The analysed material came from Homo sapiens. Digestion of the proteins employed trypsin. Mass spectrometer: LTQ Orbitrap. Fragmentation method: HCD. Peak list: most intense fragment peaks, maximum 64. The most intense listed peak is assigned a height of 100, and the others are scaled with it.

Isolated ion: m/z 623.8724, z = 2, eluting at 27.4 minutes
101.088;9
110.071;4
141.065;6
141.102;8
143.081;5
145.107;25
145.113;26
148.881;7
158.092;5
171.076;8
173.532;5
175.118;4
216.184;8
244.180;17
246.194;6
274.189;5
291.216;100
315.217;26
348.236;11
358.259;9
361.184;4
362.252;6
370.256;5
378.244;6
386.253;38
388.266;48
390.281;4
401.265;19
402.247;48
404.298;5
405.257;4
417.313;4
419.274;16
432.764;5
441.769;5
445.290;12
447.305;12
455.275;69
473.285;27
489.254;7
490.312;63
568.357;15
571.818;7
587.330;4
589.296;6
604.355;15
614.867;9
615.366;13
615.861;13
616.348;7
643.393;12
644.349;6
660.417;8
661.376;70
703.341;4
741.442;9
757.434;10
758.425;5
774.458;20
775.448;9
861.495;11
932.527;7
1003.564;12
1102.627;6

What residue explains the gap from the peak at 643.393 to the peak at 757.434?
Peak-to-peak difference 114.041; matches asparagine (N), residue mass 114.043.

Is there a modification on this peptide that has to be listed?
Modified: yes (an iTRAQ 4-plex tag on the N-terminus and an iTRAQ 4-plex tag on K10).

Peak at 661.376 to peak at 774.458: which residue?
With a residue mass of 113.084, leucine or isoleucine (L/I) matches the gap of 113.082.

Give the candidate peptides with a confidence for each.
(+144.10)-VAASIGNAQK(+144.10)
How sure: 0.99
Runners-up: none

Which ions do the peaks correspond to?
m/z 291.216: y(1)
m/z 419.274: y(2)
m/z 490.312: y(3)
m/z 604.355: y(4)
m/z 661.376: y(5)
m/z 774.458: y(6)
m/z 861.495: y(7)
m/z 932.527: y(8)
m/z 1003.564: y(9)
m/z 244.180: b(1)
m/z 315.217: b(2)
m/z 386.253: b(3)
m/z 473.285: b(4)
m/z 643.393: b(6)
m/z 757.434: b(7)
m/z 274.189: y(1)-NH3
m/z 401.265: y(2)-H2O
m/z 402.247: y(2)-NH3
m/z 587.330: y(4)-NH3
m/z 644.349: y(5)-NH3
m/z 455.275: b(4)-H2O
m/z 568.357: b(5)-H2O
m/z 216.184: a(1)
m/z 358.259: a(3)
m/z 445.290: a(4)
m/z 614.867: precursor-H2O^2
m/z 615.366: precursor-NH3^2
m/z 143.081: AA internal

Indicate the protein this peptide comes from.
PDZ and LIM domain protein 1 (PDLIM1, O00151), residues 247 to 256.